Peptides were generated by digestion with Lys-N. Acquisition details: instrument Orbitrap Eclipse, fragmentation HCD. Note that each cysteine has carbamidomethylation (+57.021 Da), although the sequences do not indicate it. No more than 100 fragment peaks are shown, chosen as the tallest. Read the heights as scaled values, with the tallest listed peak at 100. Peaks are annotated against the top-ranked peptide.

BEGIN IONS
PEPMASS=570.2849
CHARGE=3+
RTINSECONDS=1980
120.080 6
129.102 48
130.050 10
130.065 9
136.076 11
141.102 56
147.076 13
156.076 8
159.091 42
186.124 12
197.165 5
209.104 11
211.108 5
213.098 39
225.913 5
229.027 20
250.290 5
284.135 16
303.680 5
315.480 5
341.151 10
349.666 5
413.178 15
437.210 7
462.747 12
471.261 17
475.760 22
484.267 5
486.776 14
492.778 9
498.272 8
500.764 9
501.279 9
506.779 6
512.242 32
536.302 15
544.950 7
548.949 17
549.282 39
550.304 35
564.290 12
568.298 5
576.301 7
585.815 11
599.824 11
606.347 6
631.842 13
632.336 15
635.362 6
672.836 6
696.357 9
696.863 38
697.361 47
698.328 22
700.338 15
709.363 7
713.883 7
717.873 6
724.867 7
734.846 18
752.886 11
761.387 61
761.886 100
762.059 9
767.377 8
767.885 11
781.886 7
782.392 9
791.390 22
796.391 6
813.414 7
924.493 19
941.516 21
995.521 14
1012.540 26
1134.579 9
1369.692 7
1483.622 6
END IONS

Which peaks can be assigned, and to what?
y1 +Q (147.076), b2 +KG (186.124), b9++ (500.764), b10++ +V (550.304), b11++ +Y (631.842), b12++ +E (696.357), b13++ +G (724.867), b14++ +N (781.886), y1-NH3 (130.050), b3-H2O++ (141.102), Y immonium (136.076), b14++ 13C (782.392)

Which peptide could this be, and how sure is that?
KGIQTGRCVVYEGNQ, high
Likely interfering peptide: KIVRASNGDAWVEAHG, charge 3, m/z 570.63; its peaks: y2 (213.098), y3 (284.135), y4 (413.178), y5 (512.242), y6 (698.328), b9 (941.516)